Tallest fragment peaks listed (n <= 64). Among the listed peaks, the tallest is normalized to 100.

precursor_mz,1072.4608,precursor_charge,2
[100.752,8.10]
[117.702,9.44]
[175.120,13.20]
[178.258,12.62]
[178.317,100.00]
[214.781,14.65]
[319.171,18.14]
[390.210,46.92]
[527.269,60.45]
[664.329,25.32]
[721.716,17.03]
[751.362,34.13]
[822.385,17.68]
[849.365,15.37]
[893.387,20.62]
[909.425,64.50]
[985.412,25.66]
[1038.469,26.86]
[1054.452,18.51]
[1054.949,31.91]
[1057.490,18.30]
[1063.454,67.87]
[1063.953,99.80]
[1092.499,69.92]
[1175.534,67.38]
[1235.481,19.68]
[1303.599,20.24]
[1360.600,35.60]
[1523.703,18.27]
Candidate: SSGQSSSYGQHESASHHASGR [99%]
Monoisotopic mass: 2142.9063 Da | Share of listed intensity explained: 68% | Bonds covered: 14 of 20 | Organism: Homo sapiens | Peptide ends: one end was not made by the enzyme | Order taken from the database: S1-S5, S19-G20
Ion assignments:
| m/z | ion |
|---|---|
| 175.120 | y1 |
| 319.171 | y3 |
| 390.210 | y4 |
| 527.269 | y5 |
| 664.329 | y6 |
| 751.362 | y7 |
| 822.385 | y8 |
| 849.365 | y16²⁺ |
| 909.425 | y9 |
| 985.412 | b20²⁺ |
| 1038.469 | y10 |
| 1063.454 | parent-H2O²⁺ |
| 1063.953 | parent-NH3²⁺ |
| 1175.534 | y11 |
| 1235.481 | b12 |
| 1303.599 | y12 |
| 1360.600 | y13 |
| 1523.703 | y14 |

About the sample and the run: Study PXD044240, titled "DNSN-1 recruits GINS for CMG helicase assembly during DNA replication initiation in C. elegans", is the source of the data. organism=Caenorhabditis elegans. Conditions of this sample: material: embryo extract; extract: immunoprecipitation of GFP- or TAP-tagged protein. The enzyme used for digestion was trypsin. MS/MS acquired on Q Exactive.